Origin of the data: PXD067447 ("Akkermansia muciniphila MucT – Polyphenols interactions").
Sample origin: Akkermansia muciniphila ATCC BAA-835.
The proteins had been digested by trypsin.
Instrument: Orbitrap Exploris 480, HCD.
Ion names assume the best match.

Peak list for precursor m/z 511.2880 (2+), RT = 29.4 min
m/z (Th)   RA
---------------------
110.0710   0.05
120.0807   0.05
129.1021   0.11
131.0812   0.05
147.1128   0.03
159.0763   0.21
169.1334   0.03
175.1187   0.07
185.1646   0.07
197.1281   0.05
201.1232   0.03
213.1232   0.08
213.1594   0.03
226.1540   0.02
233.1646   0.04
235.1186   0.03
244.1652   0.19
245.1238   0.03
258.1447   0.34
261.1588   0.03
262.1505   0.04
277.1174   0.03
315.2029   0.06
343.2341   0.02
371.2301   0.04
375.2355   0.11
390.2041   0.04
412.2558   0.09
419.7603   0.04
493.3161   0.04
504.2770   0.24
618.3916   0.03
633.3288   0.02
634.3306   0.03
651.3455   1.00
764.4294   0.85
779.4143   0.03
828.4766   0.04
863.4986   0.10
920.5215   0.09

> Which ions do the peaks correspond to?
m/z 175.1187: y1
m/z 262.1505: y2
m/z 375.2355: y3
m/z 504.2770: y4
m/z 651.3455: y5
m/z 764.4294: y6
m/z 863.4986: y7
m/z 920.5215: y8
m/z 159.0763: b2
m/z 258.1447: b3
m/z 371.2301: b4
m/z 245.1238: y2-NH3
m/z 633.3288: y5-H2O
m/z 131.0812: a2
m/z 343.2341: a4
m/z 185.1646: int(VI-CO)
m/z 201.1232: int(IS)
m/z 213.1594: int(VI)
m/z 233.1646: int(IF-CO)
m/z 261.1588: int(IF)
m/z 277.1174: int(FE)
m/z 390.2041: int(IFE)
m/z 120.0807: imm F

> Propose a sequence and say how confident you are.
- TGVIFEISR, high

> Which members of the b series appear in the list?
b2, b3 and b4.

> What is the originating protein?
DNA polymerase III, delta subunit (Amuc_0811, B2UQA9), residues 243 to 251.

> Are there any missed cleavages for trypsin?
It has none.